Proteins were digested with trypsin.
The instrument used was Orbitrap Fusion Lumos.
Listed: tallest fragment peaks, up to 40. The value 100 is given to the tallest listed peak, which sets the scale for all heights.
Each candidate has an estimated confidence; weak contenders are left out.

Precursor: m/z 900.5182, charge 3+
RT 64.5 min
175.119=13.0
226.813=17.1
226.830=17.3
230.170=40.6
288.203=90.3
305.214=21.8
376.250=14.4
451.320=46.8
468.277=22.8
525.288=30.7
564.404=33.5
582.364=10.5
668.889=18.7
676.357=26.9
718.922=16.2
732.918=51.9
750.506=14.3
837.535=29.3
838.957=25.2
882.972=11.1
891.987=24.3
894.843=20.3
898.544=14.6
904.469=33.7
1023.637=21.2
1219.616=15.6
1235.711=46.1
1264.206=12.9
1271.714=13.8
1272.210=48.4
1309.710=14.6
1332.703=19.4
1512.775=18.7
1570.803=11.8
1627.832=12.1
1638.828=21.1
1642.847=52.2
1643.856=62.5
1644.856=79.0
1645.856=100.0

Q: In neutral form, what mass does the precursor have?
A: Applying (m/z − 1.00728) × 3 yields 2698.533 Da.

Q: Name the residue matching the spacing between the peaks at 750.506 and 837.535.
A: Gap of 87.029 observed, consistent with residue mass 87.032 for serine (S).

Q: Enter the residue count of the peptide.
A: 17 residues long.

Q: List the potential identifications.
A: [TMTpro]-ANADLDK[TMTpro]QPDSVSSVLK[TMTpro], probability 0.99

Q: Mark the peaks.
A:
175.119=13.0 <?>
226.813=17.1 <?>
226.830=17.3 <?>
230.170=40.6 <?>
288.203=90.3 <?>
305.214=21.8 <cleaved tag>
376.250=14.4 <b1>
451.320=46.8 <y1>
468.277=22.8 <?>
525.288=30.7 <?>
564.404=33.5 <y2>
582.364=10.5 <?>
668.889=18.7 <b7²⁺>
676.357=26.9 <b4>
718.922=16.2 <?>
732.918=51.9 <b8²⁺>
750.506=14.3 <y4>
837.535=29.3 <y5>
838.957=25.2 <b10²⁺>
882.972=11.1 <?>
891.987=24.3 <?>
894.843=20.3 <p-NH3³⁺>
898.544=14.6 <y11²⁺>
904.469=33.7 <b6>
1023.637=21.2 <y7>
1219.616=15.6 <?>
1235.711=46.1 <y9>
1264.206=12.9 <?>
1271.714=13.8 <?>
1272.210=48.4 <?>
1309.710=14.6 <?>
1332.703=19.4 <?>
1512.775=18.7 <?>
1570.803=11.8 <?>
1627.832=12.1 <?>
1638.828=21.1 <?>
1642.847=52.2 <?>
1643.856=62.5 <?>
1644.856=79.0 <?>
1645.856=100.0 <?>

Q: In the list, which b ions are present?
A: b1, b4, b6, b7, b8 and b10.

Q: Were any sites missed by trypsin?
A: Yes, 1; the enzyme did not cut after K7.

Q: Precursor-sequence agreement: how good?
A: Theoretical m/z 900.5180; mass error +0.2 ppm.

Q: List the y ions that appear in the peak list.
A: y1, y2, y4, y5, y7, y9 and y11.